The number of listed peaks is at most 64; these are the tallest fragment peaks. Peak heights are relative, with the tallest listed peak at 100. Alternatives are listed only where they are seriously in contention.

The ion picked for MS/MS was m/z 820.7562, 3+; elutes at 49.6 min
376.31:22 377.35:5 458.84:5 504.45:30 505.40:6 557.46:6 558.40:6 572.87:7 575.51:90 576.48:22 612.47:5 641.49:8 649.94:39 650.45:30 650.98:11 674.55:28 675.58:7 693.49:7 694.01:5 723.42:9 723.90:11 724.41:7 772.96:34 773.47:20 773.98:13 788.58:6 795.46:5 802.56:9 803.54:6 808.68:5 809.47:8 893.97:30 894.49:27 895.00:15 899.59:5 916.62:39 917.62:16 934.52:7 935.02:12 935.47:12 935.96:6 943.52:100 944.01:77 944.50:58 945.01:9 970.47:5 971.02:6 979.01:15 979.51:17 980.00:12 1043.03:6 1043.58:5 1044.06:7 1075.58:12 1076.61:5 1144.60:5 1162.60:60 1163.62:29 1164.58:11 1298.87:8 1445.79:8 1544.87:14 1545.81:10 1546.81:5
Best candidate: [TMT6plex]-GPDLSN[Deamidated]C[Carbamidomethyl]TSPWVNQVAQK[TMT6plex] (strong, 90%)
Mods: a TMT 6/10/11-plex tag on the N-terminus, deamidation on N6, carbamidomethylation on C7 and a TMT 6/10/11-plex tag on K18; Error: -2.1 ppm; Share of listed intensity explained: 63%; Residues whose order the peaks leave open: G1-L4, S5-T8, P10-W11
Identified fragments:
m/z 376.31: y(1)
m/z 377.35: y(1) 13C
m/z 458.84: y(6)++
m/z 504.45: y(2)
m/z 505.40: y(2) 13C
m/z 557.46: y(3)-H2O
m/z 558.40: y(3)-NH3
m/z 572.87: b(9)-H2O++
m/z 575.51: y(3)
m/z 576.48: y(3) 13C
m/z 612.47: b(4)
m/z 649.94: y(9)++
m/z 674.55: y(4)
m/z 675.58: y(4) 13C
m/z 693.49: y(10)++
m/z 723.42: b(11)++
m/z 772.96: b(12)++
m/z 802.56: y(5)
m/z 803.54: y(5) 13C
m/z 893.97: b(14)++
m/z 899.59: y(6)-NH3
m/z 916.62: y(6)
m/z 917.62: y(6) 13C
m/z 934.52: b(15)-H2O++
m/z 943.52: b(15)++
m/z 979.01: b(16)++
m/z 1043.03: b(17)++
m/z 1075.58: b(8)
m/z 1076.61: b(8) 13C
m/z 1144.60: b(9)-H2O
m/z 1162.60: b(9)
m/z 1163.62: b(9) 13C
m/z 1298.87: y(9)
m/z 1445.79: b(11)
m/z 1544.87: b(12)
m/z 1545.81: b(12) 13C

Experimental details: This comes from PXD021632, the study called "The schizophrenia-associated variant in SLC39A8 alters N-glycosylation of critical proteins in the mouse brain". Cortex lysed in SDS, S-trap tryptic digestion, N-glycopeptide enrichment by HILIC and multi-lectin (ConA, WGA, RCA120), PNGase F deglycosylation, TMT 10-plex labelling, high-pH fractionation into 15 fractions, Orbitrap Fusion Lumos LC-MS/MS. Protease: trypsin. Spectra from Orbitrap Fusion Lumos, fragmentation method CID. Fragment tolerance: 0.5 m/z.